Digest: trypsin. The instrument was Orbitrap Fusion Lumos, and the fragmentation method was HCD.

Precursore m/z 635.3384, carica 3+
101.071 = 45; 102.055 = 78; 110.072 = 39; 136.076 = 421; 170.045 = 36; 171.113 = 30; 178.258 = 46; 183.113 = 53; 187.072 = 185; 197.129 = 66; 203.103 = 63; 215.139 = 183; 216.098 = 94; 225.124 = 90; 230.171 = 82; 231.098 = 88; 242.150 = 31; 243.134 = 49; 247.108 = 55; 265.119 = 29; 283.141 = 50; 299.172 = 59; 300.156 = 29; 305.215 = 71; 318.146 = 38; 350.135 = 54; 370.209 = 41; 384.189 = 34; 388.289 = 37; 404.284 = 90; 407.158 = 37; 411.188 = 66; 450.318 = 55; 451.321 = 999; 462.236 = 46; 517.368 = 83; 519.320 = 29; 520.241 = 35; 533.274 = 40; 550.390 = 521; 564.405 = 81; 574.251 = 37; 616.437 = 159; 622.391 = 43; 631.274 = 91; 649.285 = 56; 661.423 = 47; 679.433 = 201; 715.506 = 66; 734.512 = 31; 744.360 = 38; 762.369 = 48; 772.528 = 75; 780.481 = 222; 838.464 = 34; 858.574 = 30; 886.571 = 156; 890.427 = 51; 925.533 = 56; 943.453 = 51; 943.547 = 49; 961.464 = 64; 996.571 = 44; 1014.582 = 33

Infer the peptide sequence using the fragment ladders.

Precursor: m/z 635.3384; charge: 3+; neutral mass: 1902.993 Da.

With water plus a proton (19.018) as the starting point, the y ladder from the C-terminus reads:
y1 451.321: +432.303 = K(+304.21)
y2 550.390: +99.069 = V
y3 679.433: +129.043 = E
y4 780.481: +101.048 = T
y5 943.547: +163.066 = Y
y6 1014.582: +71.035 = A
Remainder from the last y ion to MH+: 889.42 = unidentified residues

b ions in order from the N-terminus, measured from a proton (1.007):
b2 243.134: +242.127 = a gap consistent with E + L/I
b3 300.156: +57.022 = G
b? 649.285: +349.129 = a gap consistent with W + Y
b? 762.369: +113.084 = L/I
b? 890.427: +128.058 = Q
b? 961.464: +71.037 = A

Reading, N- to C-terminus: (242.127 Da)G(349.129 Da)LQAYTEVK(tmtpro) (unresolved stretches are given as masses). L = Leu or Ile.

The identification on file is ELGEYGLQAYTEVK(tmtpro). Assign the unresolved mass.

EL accounts for the 242.127 gap (calc. 242.127).
EYG accounts for the 349.129 gap (calc. 349.127).
Peptide mass: 1902.990 Da (calculated).

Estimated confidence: 0.99
Fragment assignments:
* 101.071 = imm(Q)
* 102.055 = a1
* 136.076 = imm(Y)
* 171.113 = int LG
* 187.072 = int GE
* 203.103 = int TE-28
* 215.139 = a2
* 225.124 = b2-18
* 231.098 = int TE
* 242.150 = int LQ
* 243.134 = b2
* 247.108 = int YT-18
* 265.119 = int YT
* 299.172 = int GLQ
* 300.156 = b3
* 305.215 = cleaved tag
* 350.135 = int GEY
* 370.209 = int GLQA
* 407.158 = int GEYG
* 411.188 = b4-18
* 451.321 = y1
* 462.236 = int YGLQ
* 550.390 = y2
* 574.251 = b5-18
* 631.274 = b6-18
* 649.285 = b6
* 661.423 = y3-18
* 679.433 = y3
* 744.360 = b7-18
* 762.369 = b7
* 780.481 = y4
* 890.427 = b8
* 925.533 = y5-18
* 943.453 = b9-18
* 943.547 = y5
* 961.464 = b9
* 996.571 = y6-18
* 1014.582 = y6